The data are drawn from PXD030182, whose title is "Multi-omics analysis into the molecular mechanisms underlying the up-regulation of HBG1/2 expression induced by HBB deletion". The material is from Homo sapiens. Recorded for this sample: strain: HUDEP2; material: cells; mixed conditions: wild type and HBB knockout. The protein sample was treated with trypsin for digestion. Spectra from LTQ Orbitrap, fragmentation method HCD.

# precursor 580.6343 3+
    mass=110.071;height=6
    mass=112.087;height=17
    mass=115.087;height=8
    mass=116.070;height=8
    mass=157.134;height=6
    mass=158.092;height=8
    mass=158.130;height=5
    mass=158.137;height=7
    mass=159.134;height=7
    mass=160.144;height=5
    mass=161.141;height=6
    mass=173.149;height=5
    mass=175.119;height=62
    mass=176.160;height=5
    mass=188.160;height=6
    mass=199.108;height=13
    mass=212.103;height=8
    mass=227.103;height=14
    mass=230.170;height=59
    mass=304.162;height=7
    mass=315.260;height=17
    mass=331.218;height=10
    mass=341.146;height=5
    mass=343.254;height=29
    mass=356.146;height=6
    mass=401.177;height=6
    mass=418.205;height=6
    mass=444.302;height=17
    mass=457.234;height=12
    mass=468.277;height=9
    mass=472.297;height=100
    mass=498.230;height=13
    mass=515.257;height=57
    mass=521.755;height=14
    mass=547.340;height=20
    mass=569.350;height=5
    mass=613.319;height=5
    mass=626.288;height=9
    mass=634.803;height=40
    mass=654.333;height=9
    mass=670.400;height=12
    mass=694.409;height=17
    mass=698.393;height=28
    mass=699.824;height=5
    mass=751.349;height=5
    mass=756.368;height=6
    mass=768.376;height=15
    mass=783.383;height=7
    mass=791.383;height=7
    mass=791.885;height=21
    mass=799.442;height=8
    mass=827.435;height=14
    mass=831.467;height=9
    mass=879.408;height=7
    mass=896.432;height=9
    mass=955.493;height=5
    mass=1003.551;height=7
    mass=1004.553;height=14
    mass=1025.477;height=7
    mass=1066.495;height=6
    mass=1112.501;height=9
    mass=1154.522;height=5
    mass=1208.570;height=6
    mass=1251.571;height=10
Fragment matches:
* 175.119 = y1 +R
* 304.162 = y2 +E
* 418.205 = y3 +N
* 515.257 = y4 +P
* 457.234 = y7^2 +QNR
* 521.755 = y8^2 +E
* 634.803 = y10^2 +PE
* 343.254 = b1 +[TMT6plex]-L
* 472.297 = b2 +E
* 569.350 = b3 +P
* 698.393 = b4 +E
* 827.435 = b5 +E
* 955.493 = b6 +Q
* 613.319 = b8^2 +NR
* 158.092 = y1-NH3
* 401.177 = y3-NH3
* 498.230 = y4-NH3
* 654.333 = y5-NH3
* 768.376 = y6-NH3
* 896.432 = y7-NH3
* 1025.477 = y8-NH3
* 1154.522 = y9-NH3
* 1251.571 = y10-NH3
* 626.288 = y10-NH3^2
* 315.260 = a1
* 444.302 = a2
* 670.400 = a4
* 799.442 = a5
* 199.108 = int(EP-CO)
* 212.103 = int(PN)
* 227.103 = int(EP)
* 341.146 = int(PNE)
* 356.146 = int(EPE)
* 112.087 = imm R-NH3
* 230.170 = whole tag
Call: [TMT6plex]-LEPEEQNRPNER
How sure: secure
Alternative assignments: nothing close
Formula: C69[13C]4H119N22[15N]O26
Mass error: +0.5 ppm
Cleavages seen: 10 of 11
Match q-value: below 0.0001
Protein match: Histone-lysine N-methyltransferase NSD3 (NSD3, Q9BZ95)
Position in protein: 219-230
Protein's organism: Homo sapiens
Measured neutral mass: 1738.881 Da
Stretches of unproven order: N7-R8